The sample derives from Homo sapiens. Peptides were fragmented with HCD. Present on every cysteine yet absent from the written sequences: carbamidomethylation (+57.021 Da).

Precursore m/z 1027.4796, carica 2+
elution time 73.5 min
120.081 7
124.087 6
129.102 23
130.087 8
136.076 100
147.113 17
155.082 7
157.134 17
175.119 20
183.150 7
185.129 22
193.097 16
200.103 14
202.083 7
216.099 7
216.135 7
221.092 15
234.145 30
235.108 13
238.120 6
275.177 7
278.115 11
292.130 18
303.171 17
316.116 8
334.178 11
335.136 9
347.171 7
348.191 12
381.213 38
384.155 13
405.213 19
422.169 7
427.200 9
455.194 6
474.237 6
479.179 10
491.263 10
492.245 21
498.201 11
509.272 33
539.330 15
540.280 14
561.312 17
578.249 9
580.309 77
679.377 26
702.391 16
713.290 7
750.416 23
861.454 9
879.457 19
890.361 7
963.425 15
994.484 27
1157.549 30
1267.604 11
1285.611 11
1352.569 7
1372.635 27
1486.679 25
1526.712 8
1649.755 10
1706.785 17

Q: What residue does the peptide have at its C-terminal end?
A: K, that is, lysine.

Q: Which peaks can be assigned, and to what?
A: 120.081: imm. F | 129.102: y1-H2O | 130.087: y1-NH3 | 136.076: imm. Y | 147.113: y1 | 157.134: a2 | 185.129: b2 | 193.097: int. YG-CO | 200.103: int. AQ | 202.083: int. NS | 216.099: int. SQ | 216.135: y2-H2O | 221.092: int. YG | 234.145: y2 | 235.108: int. AY | 278.115: int. YN | 292.130: int. QY | 316.116: int. DEA | 335.136: int. GYN | 347.171: int. AQF | 348.191: b3 | 381.213: y3 | 384.155: int. YGY | 405.213: b4 | 422.169: int. GYNS | 455.194: int. AYGY | 479.179: int. YDEA | 491.263: y4-H2O | 492.245: y4-NH3 | 498.201: int. YGYN | 509.272: y4 | 580.309: y5 | 679.377: y6 | 750.416: y7 | 861.454: y8-H2O | 879.457: y8 | 994.484: y9 | 1157.549: y10 | 1267.604: y11-H2O | 1285.611: y11 | 1372.635: y12 | 1486.679: y13 | 1649.755: y14

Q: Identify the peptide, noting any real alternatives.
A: LAYGYNSQYDEAVAQFSK
Est. probability: 99%

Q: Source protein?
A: Nuclear autoantigenic sperm protein (NASP, P49321), residues 592 to 609.

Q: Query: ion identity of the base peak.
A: Ion: imm. Y. m/z: 136.076. Corresponds to the immonium ion of tyrosine.

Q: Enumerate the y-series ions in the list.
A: y1, y2, y3, y4, y5, y6, y7, y8, y9, y10, y11, y12, y13 and y14.

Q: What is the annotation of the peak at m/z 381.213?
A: m/z 381.213 is y3: the last 3 residues (FSK), charge 1+.